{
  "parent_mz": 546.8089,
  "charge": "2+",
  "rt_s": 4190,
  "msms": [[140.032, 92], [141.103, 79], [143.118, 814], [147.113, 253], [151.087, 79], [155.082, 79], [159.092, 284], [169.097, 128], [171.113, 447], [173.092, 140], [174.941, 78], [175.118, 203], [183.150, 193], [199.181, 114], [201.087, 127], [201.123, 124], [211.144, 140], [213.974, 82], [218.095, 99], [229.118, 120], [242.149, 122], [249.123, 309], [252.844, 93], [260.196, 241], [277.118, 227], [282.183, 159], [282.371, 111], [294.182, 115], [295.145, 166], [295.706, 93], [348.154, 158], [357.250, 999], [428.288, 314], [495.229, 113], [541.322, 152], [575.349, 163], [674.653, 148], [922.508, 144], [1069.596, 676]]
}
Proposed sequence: GLAEFFAPLK
Estimated confidence: high, 99%
Lower-ranked matches: n/a
Modifications: none; Calculated mass: 1091.6015 Da; Precursor mass error: +1.6 ppm; Matched intensity: 65%; Bonds covered: 7 of 9; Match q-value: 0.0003; From protein: 6-hydroxy-D-nicotine oxidase (MMYC01_201516, A0A175WEQ0); Residues: 888-897; Organism: Madurella mycetomatis; Neutral mass: 1091.603 Da; Residues whose order the peaks leave open: G1-L2, E4-F5
Interpreted peaks: 141.103 int AP-CO | 143.118 a2 | 147.113 y1 | 169.097 int AP | 171.113 b2 | 173.092 int AE-CO | 183.150 int PL-CO | 201.087 int AE | 211.144 int PL | 242.149 b3 | 249.123 int EF-CO | 260.196 y2 | 277.118 int EF | 282.183 int APL | 295.145 int FF | 348.154 int AEF | 357.250 y3 | 428.288 y4 | 575.349 y5 | 922.508 y8

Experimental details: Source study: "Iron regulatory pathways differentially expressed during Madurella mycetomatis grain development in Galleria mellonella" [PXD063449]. The sample was sourced from Madurella mycetomatis. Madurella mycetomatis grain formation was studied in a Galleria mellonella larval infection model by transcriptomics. Experimental condition: strain: MM55; material: mycelia; treatment: iron limitation; time: 7 days; medium: iron-deplete yeast nitrogen base with glucose and glutamine, pH 6.5; extract: SDS lysate, FASP tryptic digest. Proteins were cut into peptides with trypsin. The fragmentation method was HCD, and the measurements were made on Q Exactive.